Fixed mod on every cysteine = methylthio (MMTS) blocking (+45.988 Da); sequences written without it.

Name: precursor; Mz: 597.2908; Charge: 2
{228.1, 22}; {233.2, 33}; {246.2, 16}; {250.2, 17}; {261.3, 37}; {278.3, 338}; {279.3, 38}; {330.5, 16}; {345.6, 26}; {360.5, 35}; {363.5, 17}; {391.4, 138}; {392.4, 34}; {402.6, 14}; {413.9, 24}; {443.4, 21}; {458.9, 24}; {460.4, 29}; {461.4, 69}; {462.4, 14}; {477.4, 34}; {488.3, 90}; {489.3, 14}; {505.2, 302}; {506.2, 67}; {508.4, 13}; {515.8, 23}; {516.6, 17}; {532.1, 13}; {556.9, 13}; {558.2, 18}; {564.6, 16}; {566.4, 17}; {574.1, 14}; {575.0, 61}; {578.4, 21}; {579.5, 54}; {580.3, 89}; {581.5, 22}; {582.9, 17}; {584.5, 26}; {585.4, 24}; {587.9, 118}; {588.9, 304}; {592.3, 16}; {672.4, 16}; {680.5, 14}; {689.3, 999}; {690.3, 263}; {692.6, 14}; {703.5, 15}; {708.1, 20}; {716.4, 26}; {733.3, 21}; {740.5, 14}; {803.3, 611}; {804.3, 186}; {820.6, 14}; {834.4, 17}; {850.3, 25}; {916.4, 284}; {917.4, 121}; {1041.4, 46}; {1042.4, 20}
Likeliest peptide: YNINPMTNAR
Assignment confidence: almost certain, 99%
Modified residues: none
Theoretical neutral mass: 1192.5659 Da
Precursor mass error: +1.0 ppm
Share of listed intensity explained: 74%
Bonds covered: 5 of 9
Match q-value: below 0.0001
From protein: Uncharacterized protein (BEMITA_LOCUS3209, A0A9P0CB43)
Fragment ions: 228.1 -> y2-H2O, 261.3 -> b2-NH3, 278.3 -> b2, 391.4 -> b3, 392.4 -> b3 M+1, 443.4 -> y4-H2O, 458.9 -> y8++, 461.4 -> y4, 462.4 -> y4 M+1, 477.4 -> a4, 488.3 -> b4-NH3, 489.3 -> b4-NH3 M+1, 505.2 -> b4, 506.2 -> b4 M+1, 515.8 -> y9++, 584.5 -> b5-H2O, 689.3 -> y6, 690.3 -> y6 M+1, 716.4 -> b6-NH3, 733.3 -> b6, 803.3 -> y7, 804.3 -> y7 M+1, 916.4 -> y8, 917.4 -> y8 M+1

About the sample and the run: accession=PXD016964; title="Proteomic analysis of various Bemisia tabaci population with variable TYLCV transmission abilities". Sample species: Bemisia tabaci. The sample: material: whole adult insects; medium: cotton seedlings. The digest was prepared with trypsin. MS used: LTQ Orbitrap Velos. Fragment tolerance: 0.5 m/z.